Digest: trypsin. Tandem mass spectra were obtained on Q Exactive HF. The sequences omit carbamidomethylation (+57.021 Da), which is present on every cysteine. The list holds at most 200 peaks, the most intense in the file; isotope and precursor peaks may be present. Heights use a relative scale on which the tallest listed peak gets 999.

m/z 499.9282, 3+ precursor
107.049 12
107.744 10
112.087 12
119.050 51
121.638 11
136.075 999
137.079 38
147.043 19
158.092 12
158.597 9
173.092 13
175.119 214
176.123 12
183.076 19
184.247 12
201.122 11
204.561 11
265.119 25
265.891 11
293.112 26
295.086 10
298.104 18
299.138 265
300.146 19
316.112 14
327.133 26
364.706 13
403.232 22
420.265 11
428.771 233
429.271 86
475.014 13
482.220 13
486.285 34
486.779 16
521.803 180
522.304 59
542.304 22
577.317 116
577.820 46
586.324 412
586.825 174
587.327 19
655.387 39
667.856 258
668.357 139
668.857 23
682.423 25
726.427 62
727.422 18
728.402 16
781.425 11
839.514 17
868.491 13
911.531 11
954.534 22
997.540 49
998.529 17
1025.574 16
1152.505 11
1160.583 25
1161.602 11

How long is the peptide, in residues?
A total of 12 residues.

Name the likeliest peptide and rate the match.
{"YYEADLALRLDR": "99%"}

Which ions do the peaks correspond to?
- 112.09: immonium R-NH3
- 136.08: immonium Y
- 137.08: immonium Y 13C
- 158.09: y1-NH3
- 175.12: y1
- 176.12: y1 13C
- 265.12: int. YE-CO
- 293.11: int. YE
- 298.10: int. EAD-H2O
- 299.14: a2
- 316.11: int. EAD
- 327.13: b2
- 403.23: y3
- 428.77: y7++
- 429.27: y7++ 13C
- 486.29: y8++
- 521.80: y9++
- 522.30: y9++ 13C
- 542.30: y4-NH3
- 577.32: y10-H2O++
- 577.82: y10-H2O++ 13C
- 586.32: y10++
- 586.83: y10++ 13C
- 587.33: y10++ 13C2
- 655.39: y5-NH3
- 667.86: y11++
- 668.36: y11++ 13C
- 668.86: y11++ 13C2
- 726.43: y6-NH3
- 839.51: y7-NH3
- 954.53: y8-NH3
- 1025.57: y9-NH3

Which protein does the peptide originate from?
Nephrocystin 3-like N-terminal domain-containing protein (ASPBRDRAFT_162737, A0A1L9U5M6), residues 1243 to 1254.